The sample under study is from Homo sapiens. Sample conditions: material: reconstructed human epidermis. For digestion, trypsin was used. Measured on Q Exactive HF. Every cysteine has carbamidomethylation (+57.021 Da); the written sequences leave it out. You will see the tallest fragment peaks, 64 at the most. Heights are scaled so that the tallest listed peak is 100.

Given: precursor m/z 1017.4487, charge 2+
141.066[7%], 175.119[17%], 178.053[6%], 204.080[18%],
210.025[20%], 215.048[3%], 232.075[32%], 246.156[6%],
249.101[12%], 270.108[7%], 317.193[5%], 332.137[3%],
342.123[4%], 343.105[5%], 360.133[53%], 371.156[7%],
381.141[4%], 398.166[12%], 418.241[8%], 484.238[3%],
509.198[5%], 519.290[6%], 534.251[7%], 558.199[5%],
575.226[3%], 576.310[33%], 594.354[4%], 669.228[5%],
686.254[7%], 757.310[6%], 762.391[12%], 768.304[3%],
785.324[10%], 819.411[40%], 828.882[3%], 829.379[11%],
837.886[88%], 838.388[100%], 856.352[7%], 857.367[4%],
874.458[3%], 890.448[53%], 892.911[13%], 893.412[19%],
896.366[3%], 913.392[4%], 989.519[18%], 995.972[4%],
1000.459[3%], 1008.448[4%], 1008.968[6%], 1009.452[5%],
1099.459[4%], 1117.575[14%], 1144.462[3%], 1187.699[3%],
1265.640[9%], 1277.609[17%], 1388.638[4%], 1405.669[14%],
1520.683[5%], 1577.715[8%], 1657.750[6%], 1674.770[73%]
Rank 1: CAQPGDQCQVAGWGTTAAR
Confidence: 99%
Modified residues: only the fixed ones
Theoretical neutral mass: 2032.8843 Da
Precursor mass error: -0.7 ppm
Bonds covered: 17 of 18
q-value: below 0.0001
Protein match: Kallikrein-10 (KLK10, O43240)
Measured neutral mass: 2032.883 Da
Identified fragments:
141.066[7%] "?", 175.119[17%] "y1", 178.053[6%] "?", 204.080[18%] "a2",
210.025[20%] "?", 215.048[3%] "?", 232.075[32%] "b2", 246.156[6%] "y2",
249.101[12%] "?", 270.108[7%] "int. PGD", 317.193[5%] "y3", 332.137[3%] "a3",
342.123[4%] "b3-H2O", 343.105[5%] "b3-NH3", 360.133[53%] "b3", 371.156[7%] "?",
381.141[4%] "?", 398.166[12%] "int. QPGD", 418.241[8%] "y4", 484.238[3%] "?",
509.198[5%] "?", 519.290[6%] "y5", 534.251[7%] "?", 558.199[5%] "int. PGDQC",
575.226[3%] "?", 576.310[33%] "y6", 594.354[4%] "?", 669.228[5%] "?",
686.254[7%] "int. PGDQCQ", 757.310[6%] "?", 762.391[12%] "y7", 768.304[3%] "?",
785.324[10%] "?", 819.411[40%] "y8", 828.882[3%] "y16-H2O^2", 829.379[11%] "y16-NH3^2",
837.886[88%] "y16^2", 838.388[100%] "y16^2 iso1", 856.352[7%] "?", 857.367[4%] "?",
874.458[3%] "?", 890.448[53%] "y9", 892.911[13%] "y17-H2O^2", 893.412[19%] "y17-H2O^2 iso1",
896.366[3%] "?", 913.392[4%] "?", 989.519[18%] "y10", 995.972[4%] "?",
1000.459[3%] "?", 1008.448[4%] "precursor-H2O^2", 1008.968[6%] "?", 1009.452[5%] "?",
1099.459[4%] "?", 1117.575[14%] "y11", 1144.462[3%] "b10", 1187.699[3%] "?",
1265.640[9%] "?", 1277.609[17%] "y12", 1388.638[4%] "y13-NH3", 1405.669[14%] "y13",
1520.683[5%] "y14", 1577.715[8%] "y15", 1657.750[6%] "y16-NH3", 1674.770[73%] "y16"